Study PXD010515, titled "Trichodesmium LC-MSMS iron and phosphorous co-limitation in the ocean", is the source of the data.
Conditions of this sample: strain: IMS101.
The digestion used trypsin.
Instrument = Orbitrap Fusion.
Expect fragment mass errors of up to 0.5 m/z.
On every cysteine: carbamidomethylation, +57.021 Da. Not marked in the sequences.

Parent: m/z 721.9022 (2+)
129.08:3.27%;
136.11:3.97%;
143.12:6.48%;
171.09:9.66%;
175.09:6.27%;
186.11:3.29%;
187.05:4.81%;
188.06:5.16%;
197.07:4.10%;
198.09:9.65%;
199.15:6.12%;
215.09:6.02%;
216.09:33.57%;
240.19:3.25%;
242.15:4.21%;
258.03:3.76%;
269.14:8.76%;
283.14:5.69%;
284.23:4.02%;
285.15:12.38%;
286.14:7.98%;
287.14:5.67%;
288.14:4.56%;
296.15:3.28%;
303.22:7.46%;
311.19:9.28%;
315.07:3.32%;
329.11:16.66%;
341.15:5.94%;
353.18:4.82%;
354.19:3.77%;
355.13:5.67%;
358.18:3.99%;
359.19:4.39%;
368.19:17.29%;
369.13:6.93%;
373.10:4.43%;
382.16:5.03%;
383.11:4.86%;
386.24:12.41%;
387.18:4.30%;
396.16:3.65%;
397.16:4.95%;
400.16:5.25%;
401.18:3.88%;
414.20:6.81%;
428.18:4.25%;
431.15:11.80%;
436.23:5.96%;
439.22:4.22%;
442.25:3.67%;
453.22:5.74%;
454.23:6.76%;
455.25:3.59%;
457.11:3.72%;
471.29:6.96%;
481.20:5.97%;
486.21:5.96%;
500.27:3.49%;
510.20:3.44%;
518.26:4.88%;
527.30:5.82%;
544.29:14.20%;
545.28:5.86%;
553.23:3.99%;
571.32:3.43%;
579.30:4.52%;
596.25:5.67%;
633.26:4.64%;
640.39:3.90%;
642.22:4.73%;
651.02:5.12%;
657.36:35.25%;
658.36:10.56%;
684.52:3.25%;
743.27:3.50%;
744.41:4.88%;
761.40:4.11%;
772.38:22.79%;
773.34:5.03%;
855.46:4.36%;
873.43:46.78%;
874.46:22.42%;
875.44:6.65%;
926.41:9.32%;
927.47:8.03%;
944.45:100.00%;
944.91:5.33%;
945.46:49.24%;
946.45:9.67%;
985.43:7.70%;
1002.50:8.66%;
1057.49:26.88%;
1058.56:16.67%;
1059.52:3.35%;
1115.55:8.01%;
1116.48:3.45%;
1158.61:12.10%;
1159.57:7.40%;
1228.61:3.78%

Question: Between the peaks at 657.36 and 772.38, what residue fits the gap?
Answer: The step is 115.02; aspartate (D) has residue mass 115.03 and matches it.

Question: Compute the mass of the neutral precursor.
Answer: Neutral mass: 1441.790 Da; formula: (m/z − 1.00728) × 2.

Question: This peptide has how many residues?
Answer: It has 13 residues.

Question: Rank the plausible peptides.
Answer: VANTIATDILQQR [very high, 99%]

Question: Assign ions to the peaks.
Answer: 143.12 (a2), 171.09 (b2), 175.09 (y1), 285.15 (b3), 303.22 (y2), 358.18 (a4), 368.19 (b4-H2O), 386.24 (b4), 387.18 (b4 iso1), 414.20 (y3-NH3), 431.15 (y3), 471.29 (a5), 481.20 (b5-H2O), 527.30 (y4-NH3), 544.29 (y4), 545.28 (y4 iso1), 553.23 (b6-NH3), 640.39 (y5-NH3), 657.36 (y5), 658.36 (y5 iso1), 772.38 (y6), 773.34 (y6 iso1), 855.46 (y7-H2O), 873.43 (y7), 874.46 (y7 iso1), 926.41 (y8-H2O), 944.45 (y8), 1057.49 (y9), 1058.56 (y9 iso1), 1158.61 (y10), 1159.57 (y10 iso1)

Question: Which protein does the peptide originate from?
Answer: 7,8-dihydroneopterin aldolase (Tery_0687, Q118F0), residues 75 to 87.